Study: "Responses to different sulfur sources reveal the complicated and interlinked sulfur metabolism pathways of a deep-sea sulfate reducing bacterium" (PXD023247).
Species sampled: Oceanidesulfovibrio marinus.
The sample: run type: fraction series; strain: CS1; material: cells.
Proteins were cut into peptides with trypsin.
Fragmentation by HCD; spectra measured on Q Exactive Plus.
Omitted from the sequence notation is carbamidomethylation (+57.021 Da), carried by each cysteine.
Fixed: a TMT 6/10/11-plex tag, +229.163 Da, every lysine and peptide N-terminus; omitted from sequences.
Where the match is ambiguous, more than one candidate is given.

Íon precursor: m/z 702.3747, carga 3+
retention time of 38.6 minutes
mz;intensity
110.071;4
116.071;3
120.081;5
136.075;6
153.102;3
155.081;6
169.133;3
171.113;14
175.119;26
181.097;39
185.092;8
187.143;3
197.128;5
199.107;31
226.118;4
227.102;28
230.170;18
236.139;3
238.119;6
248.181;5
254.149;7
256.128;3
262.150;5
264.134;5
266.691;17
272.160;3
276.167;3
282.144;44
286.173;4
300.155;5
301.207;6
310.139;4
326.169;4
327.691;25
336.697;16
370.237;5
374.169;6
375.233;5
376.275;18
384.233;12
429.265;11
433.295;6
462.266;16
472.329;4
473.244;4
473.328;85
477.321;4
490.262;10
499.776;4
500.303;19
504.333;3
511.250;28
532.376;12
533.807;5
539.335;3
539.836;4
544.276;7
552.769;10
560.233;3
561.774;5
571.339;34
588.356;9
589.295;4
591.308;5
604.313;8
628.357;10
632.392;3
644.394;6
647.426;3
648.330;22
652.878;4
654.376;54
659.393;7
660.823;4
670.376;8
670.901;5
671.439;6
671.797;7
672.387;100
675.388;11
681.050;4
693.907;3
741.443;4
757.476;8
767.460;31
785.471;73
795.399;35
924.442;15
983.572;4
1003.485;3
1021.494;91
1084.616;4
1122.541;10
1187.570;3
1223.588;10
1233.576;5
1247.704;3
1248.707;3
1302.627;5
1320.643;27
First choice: AQAATLPTTPEFGESLSR
How sure: 0.99
Theoretical neutral mass: 2104.1003 Da | Error: +0.9 ppm | Bond coverage: 17 of 17 | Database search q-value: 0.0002 | Residues the ladder does not order: none
Peak annotations: 175.119 (y1), 262.150 (y2), 375.233 (y3), 462.266 (y4), 591.308 (y5), 648.330 (y6), 795.399 (y7), 924.442 (y8), 1021.494 (y9), 511.250 (y9^2+), 1122.541 (y10), 561.774 (y10^2+), 1223.588 (y11), 1320.643 (y12), 660.823 (y12^2+), 301.207 (b1), 429.265 (b2), 500.303 (b3), 571.339 (b4), 672.387 (b5), 785.471 (b6), 983.572 (b8), 1084.616 (b9), 1003.485 (y9-H2O), 552.769 (y10-H2O^2+), 1302.627 (y12-H2O), 654.376 (b5-H2O), 767.460 (b6-H2O), 644.394 (a5), 757.476 (a6), 171.113 (internal-PT-CO), 181.097 (internal-PT-H2O), 199.107 (internal-PT), 227.102 (internal-PE), 282.144 (internal-PTT-H2O), 286.173 (internal-ATL), 300.155 (internal-PTT), 374.169 (internal-PEF), 560.233 (internal-PEFGE), 120.081 (imm F), 230.170 (tag ion)